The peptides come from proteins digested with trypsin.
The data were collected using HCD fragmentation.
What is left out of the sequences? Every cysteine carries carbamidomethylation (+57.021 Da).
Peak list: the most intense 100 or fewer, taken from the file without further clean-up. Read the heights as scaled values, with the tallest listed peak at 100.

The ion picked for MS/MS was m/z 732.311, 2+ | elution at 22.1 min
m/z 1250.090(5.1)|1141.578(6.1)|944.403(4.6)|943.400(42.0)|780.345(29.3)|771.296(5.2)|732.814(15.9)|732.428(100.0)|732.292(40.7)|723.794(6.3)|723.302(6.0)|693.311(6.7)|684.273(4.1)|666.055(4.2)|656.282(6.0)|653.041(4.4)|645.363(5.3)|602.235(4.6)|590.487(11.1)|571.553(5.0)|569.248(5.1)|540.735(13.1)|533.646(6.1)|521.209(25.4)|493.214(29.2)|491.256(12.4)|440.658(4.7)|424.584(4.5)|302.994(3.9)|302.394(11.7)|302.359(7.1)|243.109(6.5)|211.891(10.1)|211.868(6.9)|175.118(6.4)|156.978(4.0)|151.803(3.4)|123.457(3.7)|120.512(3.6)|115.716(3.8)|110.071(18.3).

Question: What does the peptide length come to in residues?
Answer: Peptide length = 13 residues.

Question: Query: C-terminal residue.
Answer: Arginine, R.

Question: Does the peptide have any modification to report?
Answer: Yes, cyclisation to pyroglutamate on the N-terminus.

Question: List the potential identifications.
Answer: [Gln->pyro-Glu]-QNTGHYSSDNTTR (99%)

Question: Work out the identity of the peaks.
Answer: 943.400 = y8, 780.345 = y7, 493.214 = a5, 521.209 = b5, 110.071 = imm H, 540.735 = y9 2+, 491.256 = y4, 693.311 = y6, 175.118 = y1, 723.794 = prec-NH3 2+, 723.302 = prec-H2O 2+, 656.282 = a6, 771.296 = b7, 569.248 = y10 2+, 944.403 = y8 isotope, 684.273 = b6

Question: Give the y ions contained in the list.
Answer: y1, y4, y6, y7, y8, y9 and y10.